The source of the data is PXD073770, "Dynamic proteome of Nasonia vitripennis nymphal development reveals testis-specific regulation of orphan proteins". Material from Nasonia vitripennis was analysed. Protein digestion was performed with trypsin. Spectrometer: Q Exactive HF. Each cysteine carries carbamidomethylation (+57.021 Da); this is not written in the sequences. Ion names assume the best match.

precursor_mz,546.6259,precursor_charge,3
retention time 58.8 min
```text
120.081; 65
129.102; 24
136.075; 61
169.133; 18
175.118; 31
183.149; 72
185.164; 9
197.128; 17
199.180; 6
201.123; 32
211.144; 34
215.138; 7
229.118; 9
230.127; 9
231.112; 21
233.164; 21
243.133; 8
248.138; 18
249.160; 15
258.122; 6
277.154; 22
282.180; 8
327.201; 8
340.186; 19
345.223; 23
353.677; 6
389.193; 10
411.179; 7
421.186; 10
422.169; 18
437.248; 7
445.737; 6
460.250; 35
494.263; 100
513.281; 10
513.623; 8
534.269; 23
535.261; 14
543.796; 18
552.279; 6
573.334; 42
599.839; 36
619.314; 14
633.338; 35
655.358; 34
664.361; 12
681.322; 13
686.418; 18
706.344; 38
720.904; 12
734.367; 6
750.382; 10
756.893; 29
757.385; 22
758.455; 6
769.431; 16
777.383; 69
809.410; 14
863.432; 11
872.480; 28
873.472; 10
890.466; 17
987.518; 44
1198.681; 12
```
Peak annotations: 175.118 [y1 +R], 619.314 [y5], 706.344 [y6 +S], 353.677 [y6++], 777.383 [y7 +A], 389.193 [y7++], 890.466 [y8 +L], 445.737 [y8++], 987.518 [y9 +P], 494.263 [y9++], 543.796 [y10++ +V], 552.279 [b4], 258.122 [b2-H2O], 421.186 [b3-H2O], 422.169 [b3-NH3], 534.269 [b4-H2O], 633.338 [b5-H2O], 248.138 [a2], 183.149 [int(PL-CO)], 211.144 [int(PL)], 249.160 [int(YL-CO)], 277.154 [int(YL)], 282.180 [int(PLA)], 120.081 [imm(F)], 136.075 [imm(Y)]
Best candidate: QFYLVPLASSNKDR, probability 99%
Modified residues: none; Formula: C74H116N20O22; Calculated mass: 1636.8573 Da; Mass error: -0.9 ppm; Backbone bonds with an ion: 7 of 13; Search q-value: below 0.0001; From protein: Phosrestin-1 (A0A7M7GE38); Protein positions: 279-292; Precursor neutral mass: 1636.856 Da; Order not fixed by the main ion series: Q1-L4, S10-D13
Probably co-isolated: VPIEPTKDALLDVAR (3+), giving 197.128 [b2], 345.223 [y3], 460.250 [y4], 573.334 [y5], 686.418 [y6], 872.480 [y8], 1198.681 [y11]